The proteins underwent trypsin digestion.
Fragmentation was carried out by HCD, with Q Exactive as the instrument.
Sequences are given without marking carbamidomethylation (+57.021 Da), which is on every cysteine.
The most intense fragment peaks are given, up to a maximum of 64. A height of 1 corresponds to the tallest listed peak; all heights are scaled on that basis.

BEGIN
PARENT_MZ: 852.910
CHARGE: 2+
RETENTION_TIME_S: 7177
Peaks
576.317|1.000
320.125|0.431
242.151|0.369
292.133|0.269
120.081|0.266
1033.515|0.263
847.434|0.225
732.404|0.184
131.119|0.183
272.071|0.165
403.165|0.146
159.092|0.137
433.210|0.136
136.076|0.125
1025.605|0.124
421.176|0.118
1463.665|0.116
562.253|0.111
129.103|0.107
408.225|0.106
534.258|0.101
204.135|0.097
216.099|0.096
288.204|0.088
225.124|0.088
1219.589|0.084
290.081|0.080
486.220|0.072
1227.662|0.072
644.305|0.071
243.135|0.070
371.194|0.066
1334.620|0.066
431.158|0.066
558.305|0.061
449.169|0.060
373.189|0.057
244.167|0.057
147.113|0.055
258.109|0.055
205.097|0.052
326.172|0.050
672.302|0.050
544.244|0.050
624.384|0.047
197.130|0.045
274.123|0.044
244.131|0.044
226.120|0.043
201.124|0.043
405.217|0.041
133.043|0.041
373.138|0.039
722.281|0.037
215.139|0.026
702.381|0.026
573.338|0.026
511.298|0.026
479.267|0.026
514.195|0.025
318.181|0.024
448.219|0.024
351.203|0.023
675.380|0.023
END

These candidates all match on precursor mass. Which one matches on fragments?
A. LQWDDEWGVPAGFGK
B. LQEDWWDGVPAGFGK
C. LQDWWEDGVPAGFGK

LQEDWWDGVPAGFGK, candidate B.

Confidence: 99%
Matched peaks: 120.081 is imm(F), 129.103 is y_1-H2O, 147.113 is y_1, 159.092 is imm(W), 197.130 is VP internal, 204.135 is y_2, 205.097 is GF internal, 225.124 is b_2-NH3, 226.120 is PAG internal, 242.151 is b_2, 258.109 is QE internal, 351.203 is y_3, 371.194 is b_3, 373.138 is QED internal, 373.189 is PAGF internal, 408.225 is y_4, 431.158 is EDW internal, 479.267 is y_5, 486.220 is b_4, 576.317 is y_6, 644.305 is a_5, 672.302 is b_5, 675.380 is y_7, 732.404 is y_8, 847.434 is y_9, 1033.515 is y_10, 1219.589 is y_11, 1334.620 is y_12, 1463.665 is y_13